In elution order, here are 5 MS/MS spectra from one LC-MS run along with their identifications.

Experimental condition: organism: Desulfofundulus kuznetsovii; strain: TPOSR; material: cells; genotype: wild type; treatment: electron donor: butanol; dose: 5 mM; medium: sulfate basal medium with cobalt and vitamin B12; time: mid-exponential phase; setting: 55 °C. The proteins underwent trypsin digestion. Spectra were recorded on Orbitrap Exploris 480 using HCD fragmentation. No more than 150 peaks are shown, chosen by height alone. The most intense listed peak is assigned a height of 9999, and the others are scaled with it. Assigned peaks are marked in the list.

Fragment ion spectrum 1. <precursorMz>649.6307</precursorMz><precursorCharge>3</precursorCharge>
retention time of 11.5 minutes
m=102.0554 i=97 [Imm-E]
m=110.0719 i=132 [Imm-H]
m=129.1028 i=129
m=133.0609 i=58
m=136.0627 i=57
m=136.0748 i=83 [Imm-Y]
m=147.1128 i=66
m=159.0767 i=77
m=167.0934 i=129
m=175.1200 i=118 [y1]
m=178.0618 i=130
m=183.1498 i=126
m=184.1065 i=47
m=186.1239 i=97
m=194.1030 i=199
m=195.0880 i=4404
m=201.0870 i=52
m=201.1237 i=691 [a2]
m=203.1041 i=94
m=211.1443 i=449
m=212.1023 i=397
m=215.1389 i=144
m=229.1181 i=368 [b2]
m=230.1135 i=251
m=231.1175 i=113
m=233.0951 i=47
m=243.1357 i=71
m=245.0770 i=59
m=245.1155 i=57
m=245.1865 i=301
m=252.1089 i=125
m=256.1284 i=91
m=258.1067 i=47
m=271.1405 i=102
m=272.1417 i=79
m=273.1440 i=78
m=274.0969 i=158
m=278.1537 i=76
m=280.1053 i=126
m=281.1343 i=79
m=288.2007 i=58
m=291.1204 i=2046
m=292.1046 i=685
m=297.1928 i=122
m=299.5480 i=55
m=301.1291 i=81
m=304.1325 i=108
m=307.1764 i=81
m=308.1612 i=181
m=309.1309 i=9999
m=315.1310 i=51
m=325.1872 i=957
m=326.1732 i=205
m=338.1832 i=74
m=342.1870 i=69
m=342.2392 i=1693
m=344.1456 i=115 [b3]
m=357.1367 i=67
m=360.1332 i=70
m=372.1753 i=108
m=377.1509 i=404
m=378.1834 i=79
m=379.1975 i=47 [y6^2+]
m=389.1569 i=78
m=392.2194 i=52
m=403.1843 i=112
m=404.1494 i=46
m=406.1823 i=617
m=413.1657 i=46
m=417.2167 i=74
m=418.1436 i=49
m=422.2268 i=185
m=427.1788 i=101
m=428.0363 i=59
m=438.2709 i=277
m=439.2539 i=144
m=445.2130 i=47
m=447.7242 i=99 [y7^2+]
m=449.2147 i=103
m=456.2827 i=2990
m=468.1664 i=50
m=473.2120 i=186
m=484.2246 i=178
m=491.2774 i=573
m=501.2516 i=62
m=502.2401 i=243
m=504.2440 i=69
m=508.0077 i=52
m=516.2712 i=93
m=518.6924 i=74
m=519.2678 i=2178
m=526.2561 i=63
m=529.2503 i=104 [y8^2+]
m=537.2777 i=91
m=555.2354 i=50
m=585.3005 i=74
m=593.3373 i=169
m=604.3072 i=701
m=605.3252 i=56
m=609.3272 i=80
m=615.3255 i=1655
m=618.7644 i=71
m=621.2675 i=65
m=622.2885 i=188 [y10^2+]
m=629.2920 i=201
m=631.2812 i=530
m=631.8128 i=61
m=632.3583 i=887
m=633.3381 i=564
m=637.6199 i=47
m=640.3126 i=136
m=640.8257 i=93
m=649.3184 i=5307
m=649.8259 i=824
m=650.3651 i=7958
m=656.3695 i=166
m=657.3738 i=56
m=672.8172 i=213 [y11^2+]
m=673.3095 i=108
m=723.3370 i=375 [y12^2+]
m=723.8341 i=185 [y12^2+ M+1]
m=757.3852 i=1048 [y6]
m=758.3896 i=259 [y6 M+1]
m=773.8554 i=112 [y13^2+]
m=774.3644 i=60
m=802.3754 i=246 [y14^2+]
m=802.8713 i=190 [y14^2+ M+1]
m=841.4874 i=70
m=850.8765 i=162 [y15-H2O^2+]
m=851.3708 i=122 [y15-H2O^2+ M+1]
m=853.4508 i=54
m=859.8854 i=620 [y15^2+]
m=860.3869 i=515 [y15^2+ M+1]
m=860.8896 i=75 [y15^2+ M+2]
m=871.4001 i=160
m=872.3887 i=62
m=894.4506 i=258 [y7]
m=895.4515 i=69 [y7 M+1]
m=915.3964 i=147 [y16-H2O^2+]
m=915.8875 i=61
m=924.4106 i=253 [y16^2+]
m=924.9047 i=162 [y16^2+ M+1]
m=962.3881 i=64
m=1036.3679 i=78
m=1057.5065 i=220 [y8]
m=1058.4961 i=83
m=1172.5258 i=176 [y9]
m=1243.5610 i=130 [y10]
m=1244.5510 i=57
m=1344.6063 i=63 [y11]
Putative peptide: VEDGTTTADYHPEEINR
Assignment confidence: strong
Alternatives: none
Calculated monoisotopic mass: 1945.8654 Da
Error: +2.5 ppm
Matched intensity: 12%

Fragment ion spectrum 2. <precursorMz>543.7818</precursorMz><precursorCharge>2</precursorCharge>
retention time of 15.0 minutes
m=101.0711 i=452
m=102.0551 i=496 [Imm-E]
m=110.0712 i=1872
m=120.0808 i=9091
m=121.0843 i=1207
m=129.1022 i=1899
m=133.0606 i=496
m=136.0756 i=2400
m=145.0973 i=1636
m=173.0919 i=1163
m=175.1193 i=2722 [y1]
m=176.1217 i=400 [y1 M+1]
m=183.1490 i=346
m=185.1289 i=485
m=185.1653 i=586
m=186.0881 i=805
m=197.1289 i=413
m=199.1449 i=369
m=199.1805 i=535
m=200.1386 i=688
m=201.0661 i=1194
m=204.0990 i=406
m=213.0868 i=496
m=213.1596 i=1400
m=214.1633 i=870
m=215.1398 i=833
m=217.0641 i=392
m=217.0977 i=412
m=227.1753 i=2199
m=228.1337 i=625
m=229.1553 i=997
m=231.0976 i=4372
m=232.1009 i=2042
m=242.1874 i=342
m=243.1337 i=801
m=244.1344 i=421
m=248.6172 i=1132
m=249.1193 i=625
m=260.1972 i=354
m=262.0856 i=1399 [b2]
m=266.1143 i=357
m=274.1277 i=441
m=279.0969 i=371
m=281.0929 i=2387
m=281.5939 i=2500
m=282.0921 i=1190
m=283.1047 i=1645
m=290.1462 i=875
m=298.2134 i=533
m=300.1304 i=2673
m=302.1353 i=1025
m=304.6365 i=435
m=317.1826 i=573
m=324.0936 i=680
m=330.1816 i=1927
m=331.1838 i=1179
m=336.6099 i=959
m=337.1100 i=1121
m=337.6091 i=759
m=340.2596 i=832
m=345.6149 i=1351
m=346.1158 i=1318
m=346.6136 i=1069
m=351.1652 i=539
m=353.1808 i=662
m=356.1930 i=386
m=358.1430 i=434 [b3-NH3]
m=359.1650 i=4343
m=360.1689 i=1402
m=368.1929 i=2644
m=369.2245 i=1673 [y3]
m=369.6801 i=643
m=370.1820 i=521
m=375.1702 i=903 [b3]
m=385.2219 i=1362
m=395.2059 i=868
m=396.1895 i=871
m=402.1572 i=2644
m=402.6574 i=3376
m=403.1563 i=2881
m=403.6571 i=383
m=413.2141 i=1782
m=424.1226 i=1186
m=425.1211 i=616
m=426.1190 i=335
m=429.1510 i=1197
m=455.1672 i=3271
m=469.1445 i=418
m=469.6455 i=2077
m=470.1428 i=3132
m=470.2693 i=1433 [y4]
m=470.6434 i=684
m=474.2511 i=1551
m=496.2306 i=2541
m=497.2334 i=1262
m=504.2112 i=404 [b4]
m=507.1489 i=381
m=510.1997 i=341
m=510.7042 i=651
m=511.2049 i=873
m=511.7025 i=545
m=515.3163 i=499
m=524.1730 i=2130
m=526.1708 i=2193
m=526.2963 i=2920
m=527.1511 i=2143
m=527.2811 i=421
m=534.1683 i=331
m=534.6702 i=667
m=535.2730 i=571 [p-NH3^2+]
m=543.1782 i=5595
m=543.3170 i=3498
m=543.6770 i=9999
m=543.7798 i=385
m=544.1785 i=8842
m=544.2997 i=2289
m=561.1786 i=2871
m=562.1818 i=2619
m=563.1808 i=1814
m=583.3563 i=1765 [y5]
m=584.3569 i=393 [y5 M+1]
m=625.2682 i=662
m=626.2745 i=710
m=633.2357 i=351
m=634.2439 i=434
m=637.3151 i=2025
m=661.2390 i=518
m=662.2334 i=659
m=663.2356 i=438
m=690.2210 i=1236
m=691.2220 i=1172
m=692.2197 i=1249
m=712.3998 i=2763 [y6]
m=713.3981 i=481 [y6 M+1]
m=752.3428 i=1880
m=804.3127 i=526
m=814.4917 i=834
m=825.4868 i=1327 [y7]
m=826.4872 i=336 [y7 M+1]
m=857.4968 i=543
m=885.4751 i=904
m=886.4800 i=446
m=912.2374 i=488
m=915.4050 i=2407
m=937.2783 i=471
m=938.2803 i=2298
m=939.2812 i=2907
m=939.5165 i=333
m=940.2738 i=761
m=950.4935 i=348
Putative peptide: M[Oxidation]NLEITPPR
Assignment confidence: strong
Alternatives: none
Calculated monoisotopic mass: 1085.5539 Da
Error: -4.5 ppm
Matched intensity: 8%

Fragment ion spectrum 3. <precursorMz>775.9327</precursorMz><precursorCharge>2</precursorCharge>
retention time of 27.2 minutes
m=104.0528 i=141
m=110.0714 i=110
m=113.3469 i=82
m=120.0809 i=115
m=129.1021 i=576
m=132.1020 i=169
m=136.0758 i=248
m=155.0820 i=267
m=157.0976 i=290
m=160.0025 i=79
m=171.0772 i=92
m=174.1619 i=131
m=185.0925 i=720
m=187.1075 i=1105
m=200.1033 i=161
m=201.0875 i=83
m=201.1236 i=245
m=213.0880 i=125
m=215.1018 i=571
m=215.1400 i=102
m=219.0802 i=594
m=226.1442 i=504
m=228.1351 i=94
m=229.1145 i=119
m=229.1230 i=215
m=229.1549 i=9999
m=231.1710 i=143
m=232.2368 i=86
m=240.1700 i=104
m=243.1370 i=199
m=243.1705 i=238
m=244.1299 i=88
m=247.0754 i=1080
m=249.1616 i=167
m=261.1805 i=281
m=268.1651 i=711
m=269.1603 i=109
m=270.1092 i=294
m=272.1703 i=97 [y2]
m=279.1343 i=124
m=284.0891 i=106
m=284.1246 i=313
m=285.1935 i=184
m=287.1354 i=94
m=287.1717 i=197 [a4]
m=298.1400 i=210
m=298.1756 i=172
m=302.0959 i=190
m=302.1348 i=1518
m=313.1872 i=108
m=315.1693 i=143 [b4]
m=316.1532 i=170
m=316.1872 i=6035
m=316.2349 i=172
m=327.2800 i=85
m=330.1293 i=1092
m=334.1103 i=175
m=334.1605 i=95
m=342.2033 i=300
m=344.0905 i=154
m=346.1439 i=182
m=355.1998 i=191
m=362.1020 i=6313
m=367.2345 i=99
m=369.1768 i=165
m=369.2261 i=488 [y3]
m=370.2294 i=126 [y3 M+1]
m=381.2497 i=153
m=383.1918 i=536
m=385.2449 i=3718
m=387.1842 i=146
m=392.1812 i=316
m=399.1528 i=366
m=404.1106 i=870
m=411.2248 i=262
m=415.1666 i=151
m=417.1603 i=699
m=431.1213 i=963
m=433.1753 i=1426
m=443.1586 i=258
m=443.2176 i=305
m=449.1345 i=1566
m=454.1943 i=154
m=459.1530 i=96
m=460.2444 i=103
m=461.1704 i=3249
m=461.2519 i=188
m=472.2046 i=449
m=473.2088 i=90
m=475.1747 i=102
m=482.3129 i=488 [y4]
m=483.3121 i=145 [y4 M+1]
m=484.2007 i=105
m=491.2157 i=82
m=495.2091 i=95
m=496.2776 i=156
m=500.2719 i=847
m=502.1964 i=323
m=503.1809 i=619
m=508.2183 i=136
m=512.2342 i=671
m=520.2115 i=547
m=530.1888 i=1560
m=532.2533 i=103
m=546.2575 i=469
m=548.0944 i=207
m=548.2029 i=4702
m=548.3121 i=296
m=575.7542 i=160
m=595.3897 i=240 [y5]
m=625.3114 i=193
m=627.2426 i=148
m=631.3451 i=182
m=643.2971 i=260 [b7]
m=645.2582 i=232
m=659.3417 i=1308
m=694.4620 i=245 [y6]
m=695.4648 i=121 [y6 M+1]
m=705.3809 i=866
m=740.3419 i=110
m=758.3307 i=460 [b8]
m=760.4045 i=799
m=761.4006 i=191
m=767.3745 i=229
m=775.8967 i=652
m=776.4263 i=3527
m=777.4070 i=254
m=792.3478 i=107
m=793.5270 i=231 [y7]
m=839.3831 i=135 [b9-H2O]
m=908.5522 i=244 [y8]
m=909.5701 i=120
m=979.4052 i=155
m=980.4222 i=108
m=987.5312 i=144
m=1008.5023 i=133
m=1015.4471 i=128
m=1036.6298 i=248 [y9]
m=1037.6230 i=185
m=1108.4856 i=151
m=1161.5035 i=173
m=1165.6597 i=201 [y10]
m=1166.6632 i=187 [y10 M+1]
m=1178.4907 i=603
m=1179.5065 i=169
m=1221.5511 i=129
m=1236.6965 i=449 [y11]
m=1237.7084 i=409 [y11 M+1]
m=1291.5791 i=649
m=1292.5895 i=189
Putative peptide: GTGVAEQDVVIIPRP
Assignment confidence: strong
Alternatives: none
Calculated monoisotopic mass: 1549.8464 Da
Error: +2.9 ppm
Matched intensity: 6%
Source protein: Stage III sporulation protein AH (SAMN02745219_01755, A0A1M6GJE4)

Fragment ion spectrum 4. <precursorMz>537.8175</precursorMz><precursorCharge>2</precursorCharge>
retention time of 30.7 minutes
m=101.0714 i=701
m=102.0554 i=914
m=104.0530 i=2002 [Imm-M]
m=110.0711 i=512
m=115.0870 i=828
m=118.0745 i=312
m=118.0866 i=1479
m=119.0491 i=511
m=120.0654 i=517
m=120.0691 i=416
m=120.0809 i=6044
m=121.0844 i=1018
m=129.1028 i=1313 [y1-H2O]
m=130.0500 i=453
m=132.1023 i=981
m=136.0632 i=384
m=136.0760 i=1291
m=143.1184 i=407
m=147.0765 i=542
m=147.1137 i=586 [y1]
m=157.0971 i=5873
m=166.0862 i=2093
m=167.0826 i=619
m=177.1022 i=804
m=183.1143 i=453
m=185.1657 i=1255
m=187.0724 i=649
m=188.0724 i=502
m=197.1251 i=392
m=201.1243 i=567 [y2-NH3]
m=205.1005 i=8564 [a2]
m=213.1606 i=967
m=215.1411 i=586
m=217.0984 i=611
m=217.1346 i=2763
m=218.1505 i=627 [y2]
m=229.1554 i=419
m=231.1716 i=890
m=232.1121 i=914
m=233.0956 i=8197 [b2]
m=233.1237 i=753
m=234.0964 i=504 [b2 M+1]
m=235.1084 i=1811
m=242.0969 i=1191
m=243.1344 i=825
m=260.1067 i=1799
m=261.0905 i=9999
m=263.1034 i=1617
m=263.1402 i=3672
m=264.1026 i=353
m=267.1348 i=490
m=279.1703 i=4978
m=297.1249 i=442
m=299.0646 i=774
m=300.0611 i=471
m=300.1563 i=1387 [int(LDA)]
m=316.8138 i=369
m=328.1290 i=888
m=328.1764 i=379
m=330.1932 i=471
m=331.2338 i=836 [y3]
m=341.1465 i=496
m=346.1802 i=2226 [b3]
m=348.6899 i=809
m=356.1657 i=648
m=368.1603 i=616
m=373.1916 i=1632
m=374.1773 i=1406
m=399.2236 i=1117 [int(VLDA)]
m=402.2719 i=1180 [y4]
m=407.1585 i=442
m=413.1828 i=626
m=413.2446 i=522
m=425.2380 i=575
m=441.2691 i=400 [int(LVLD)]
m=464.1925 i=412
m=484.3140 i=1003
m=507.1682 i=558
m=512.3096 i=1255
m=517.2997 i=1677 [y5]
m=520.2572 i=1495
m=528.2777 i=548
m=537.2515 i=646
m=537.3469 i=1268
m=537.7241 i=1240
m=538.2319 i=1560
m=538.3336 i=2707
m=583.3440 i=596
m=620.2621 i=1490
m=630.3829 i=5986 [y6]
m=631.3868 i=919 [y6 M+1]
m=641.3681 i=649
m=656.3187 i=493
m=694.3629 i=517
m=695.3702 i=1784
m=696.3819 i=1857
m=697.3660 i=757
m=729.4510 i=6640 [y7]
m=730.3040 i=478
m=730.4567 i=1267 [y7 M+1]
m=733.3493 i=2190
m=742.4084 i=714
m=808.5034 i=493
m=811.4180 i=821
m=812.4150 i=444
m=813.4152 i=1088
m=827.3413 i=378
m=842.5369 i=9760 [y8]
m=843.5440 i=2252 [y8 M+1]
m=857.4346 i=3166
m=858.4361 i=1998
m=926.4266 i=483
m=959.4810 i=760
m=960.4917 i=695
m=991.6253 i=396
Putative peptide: TMLVLDAIAK
Assignment confidence: very strong
Alternatives: none
Calculated monoisotopic mass: 1073.6155 Da
Error: +4.6 ppm
Matched intensity: 34%

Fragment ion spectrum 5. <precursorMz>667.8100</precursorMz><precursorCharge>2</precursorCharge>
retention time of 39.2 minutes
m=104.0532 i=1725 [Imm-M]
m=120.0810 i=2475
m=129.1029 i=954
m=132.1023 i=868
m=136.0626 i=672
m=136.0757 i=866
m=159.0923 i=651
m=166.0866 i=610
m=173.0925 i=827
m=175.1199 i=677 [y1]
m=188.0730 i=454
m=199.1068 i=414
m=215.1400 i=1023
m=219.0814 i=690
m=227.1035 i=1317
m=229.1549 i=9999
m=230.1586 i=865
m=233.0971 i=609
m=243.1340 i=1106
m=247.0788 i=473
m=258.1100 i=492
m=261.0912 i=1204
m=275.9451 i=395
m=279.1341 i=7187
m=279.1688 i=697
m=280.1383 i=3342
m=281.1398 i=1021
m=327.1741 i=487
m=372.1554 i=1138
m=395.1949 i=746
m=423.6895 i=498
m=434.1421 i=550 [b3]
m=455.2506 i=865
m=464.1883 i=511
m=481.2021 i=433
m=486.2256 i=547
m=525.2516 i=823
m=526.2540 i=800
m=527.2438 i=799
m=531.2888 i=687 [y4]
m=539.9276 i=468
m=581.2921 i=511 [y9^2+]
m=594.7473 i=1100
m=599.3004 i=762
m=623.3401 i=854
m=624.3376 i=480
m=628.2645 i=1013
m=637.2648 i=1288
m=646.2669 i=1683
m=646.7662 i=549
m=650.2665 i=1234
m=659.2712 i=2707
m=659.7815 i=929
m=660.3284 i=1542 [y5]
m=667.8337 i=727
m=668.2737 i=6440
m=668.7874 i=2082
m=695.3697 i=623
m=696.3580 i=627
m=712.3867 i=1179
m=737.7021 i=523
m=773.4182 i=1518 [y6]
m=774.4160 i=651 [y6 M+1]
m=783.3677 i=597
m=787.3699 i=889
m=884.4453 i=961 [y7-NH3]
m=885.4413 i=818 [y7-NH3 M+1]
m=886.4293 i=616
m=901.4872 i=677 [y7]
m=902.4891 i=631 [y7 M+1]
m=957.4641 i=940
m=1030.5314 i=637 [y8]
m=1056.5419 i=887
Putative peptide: [Acetyl]-MMEQIEQEVR
Assignment confidence: strong
Alternatives: none
Calculated monoisotopic mass: 1333.6006 Da
Error: +3.6 ppm
Matched intensity: 13%
Source protein: Gamma-glutamyl phosphate reductase (proA, A0A1M6FHS5)